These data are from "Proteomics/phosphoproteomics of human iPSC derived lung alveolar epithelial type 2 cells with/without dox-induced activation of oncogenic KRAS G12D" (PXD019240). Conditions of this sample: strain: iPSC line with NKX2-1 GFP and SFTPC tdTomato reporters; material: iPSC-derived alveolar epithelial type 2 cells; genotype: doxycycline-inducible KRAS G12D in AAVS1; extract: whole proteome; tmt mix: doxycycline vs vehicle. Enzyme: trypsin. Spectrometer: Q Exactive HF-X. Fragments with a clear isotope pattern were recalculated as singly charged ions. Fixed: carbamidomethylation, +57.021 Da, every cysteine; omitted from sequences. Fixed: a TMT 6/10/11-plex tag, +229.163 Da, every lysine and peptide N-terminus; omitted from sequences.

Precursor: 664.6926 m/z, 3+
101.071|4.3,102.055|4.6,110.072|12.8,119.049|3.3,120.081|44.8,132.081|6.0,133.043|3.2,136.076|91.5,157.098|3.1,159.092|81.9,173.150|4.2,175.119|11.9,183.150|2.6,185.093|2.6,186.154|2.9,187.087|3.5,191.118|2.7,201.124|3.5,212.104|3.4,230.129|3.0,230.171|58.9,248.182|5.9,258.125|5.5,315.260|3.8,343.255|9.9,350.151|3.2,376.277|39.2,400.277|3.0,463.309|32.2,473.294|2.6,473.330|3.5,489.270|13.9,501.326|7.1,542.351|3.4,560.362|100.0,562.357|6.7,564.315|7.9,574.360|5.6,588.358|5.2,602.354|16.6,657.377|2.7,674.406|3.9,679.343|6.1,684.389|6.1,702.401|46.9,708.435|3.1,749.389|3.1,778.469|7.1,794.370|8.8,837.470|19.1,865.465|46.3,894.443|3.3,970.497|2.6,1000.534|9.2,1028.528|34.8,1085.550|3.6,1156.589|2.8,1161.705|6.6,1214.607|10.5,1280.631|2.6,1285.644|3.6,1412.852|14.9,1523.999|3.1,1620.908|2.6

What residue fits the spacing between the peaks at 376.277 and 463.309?
The residue matching the gap of 87.032 is serine (S), residue mass 87.032.

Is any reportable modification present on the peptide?
No reportable modification.

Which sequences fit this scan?
IGTSNYYWAFPSK - 99%

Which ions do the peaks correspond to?
376.28 (y1 +K); 463.31 (y2 +S); 560.36 (y3 +P); 778.47 (y5 +AF); 564.32 (y7 2+ +YW); 343.26 (b1 +I); 400.28 (b2 +G); 501.33 (b3 +T); 588.36 (b4 +S); 702.40 (b5 +N); 865.47 (b6 +Y); 1028.53 (b7 +Y); 1214.61 (b8 +W); 1285.64 (b9 +A); 542.35 (y3-H2O); 684.39 (b5-H2O); 315.26 (a1); 473.33 (a3); 674.41 (a5); 837.47 (a6); 1000.53 (a7); 157.10 (int PS-CO); 185.09 (int PS); 230.13 (int WA-CO); 258.13 (int WA); 350.15 (int YW); 120.08 (imm. F); 136.08 (imm. Y); 159.09 (imm. W); 230.17 (tag ion)